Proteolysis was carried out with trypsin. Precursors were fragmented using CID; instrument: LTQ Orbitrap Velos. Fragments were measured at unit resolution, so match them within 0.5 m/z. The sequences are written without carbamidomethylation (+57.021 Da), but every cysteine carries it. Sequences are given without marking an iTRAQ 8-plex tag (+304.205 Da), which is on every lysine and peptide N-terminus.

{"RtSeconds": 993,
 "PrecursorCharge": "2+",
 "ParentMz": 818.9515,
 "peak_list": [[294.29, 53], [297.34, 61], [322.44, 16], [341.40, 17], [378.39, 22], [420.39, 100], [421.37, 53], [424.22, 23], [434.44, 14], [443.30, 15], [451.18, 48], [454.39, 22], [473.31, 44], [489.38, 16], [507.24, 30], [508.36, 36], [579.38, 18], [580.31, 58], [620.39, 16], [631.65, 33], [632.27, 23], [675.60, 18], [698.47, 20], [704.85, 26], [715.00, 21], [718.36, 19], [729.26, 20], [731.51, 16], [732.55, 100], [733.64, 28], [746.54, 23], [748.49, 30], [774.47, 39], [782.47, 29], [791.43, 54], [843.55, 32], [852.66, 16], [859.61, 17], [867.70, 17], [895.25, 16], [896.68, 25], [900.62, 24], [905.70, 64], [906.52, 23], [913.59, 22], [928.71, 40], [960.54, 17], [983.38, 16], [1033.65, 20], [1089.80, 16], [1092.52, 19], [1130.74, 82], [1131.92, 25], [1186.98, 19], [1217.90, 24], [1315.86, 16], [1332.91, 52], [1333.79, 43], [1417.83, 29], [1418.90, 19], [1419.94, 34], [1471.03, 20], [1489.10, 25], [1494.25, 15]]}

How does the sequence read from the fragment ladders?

With a charge of 2+, the precursor at m/z 818.9515 amounts to 1635.888 Da as a neutral molecule.

Reading from the C-terminal end, the y series starts at water plus a proton (19.018):
y1 451.18: +432.16 = K(+304.21)
y2 580.31: +129.13 = E
y? 905.70: +325.39 = a gap, left open
y? 1033.65: +127.95 = Q
y? 1130.74: +97.09 = P
y? 1217.90: +87.16 = S
Interval from the last y ion to the full peptide (MH+): 419.00 = D with the terminal +304.21

The b series goes from the N-terminus, and its starting value is a proton (1.007):
b1 420.39: +419.38 = D with the terminal +304.21
b2 507.24: +86.85 = S
b4 732.55: +225.31 = a gap that may be P + Q (this step gives no order)
b6 928.71: +196.16 = a gap that may be P + V (this step gives no order)
MH+ less water exceeds the last b ion by 690.18, corresponding to a gap, left open

Joining the ladders at b 928.71 and y 580.31: 128.88 = E

That gives DSPQ[gap 196.16]EEK; these steps do not settle the rest.

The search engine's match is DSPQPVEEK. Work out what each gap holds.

- PV: calculated 196.121, observed 196.16
The whole peptide comes to 1635.893 Da, against 1635.888 measured.

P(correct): 99%
Fragment ions: b1+ (420.39), y1-NH3+ (434.44), y1+ (451.18), b2-H2O+ (489.38), b2+ (507.24), y2+ (580.31), b4+ (732.55), b4+ iso1 (733.64), a6+ (900.62), y5+ (905.70), y5+ iso1 (906.52), b6+ (928.71), y6+ (1033.65), y7+ (1130.74), y7+ iso1 (1131.92), y8+ (1217.90)